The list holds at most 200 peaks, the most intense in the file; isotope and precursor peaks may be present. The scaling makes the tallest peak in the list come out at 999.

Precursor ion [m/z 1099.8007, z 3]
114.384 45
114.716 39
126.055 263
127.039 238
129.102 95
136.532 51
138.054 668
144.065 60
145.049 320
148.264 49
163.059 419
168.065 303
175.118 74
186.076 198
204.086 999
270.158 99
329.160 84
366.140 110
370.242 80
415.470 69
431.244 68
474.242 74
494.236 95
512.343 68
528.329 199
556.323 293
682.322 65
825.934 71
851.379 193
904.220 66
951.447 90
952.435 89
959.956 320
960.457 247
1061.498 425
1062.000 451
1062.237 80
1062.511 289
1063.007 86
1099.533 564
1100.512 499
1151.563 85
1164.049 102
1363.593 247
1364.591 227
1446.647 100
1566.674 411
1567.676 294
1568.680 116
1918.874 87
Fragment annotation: y(1) (175.118), y(4) (494.236), y(7) (851.379), y(12) (1363.593), b(4) (370.242), b(5) (556.323), a(5) (528.329), HexNAc fragment (138.054), HexNAc fragment (144.065), HexNAc-2H2O (168.065), HexNAc-H2O (186.076), HexNAc (204.086), HexHexNAc (366.140), Y0²⁺ (959.956), Y1²⁺ (1061.498), int(AAW) (329.160), Y0²⁺ M+1 (960.457), Y1²⁺ M+1 (1062.000), y(12) M+1 (1364.591)
Possible peptides:
#1 KVAAWPN(HexNAc2Hex6)ATENGWGFDR [0.90]
Mods: an N-glycan of composition HexNAc2Hex6 on N7 | Matched intensity: 51% | Neutral mass: 3296.380 Da | Residues the ladder does not order: K1-A4, P6-E10, N11-W13, G14-D16

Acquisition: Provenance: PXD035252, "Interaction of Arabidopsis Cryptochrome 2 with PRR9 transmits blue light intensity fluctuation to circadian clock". Organism: Arabidopsis thaliana. The study asks how blue light intensity reaches the Arabidopsis circadian clock, showing that CRY2 binds the clock protein PRR9 and limits its phosphorylation. Immunoprecipitation-mass spectrometry of PRR9-GFP from blue-light-exposed transgenic seedlings, in biological replicates, was used to map in vivo PRR9 phosphorylation sites. Experimental condition: genotype: PRR9:PRR9-GFP transgenic; material: seedlings; treatment: blue light 40 µmol m-2 s-1; time: 5 h blue light from ZT0 (ZT5); medium: MS medium with 3% sucrose; extract: GFP-Trap immunoprecipitation of PRR9-GFP, on-bead trypsin digest. Digestion of the proteins employed trypsin. Peptides were fragmented with HCD and the spectra were recorded on Orbitrap Fusion Lumos.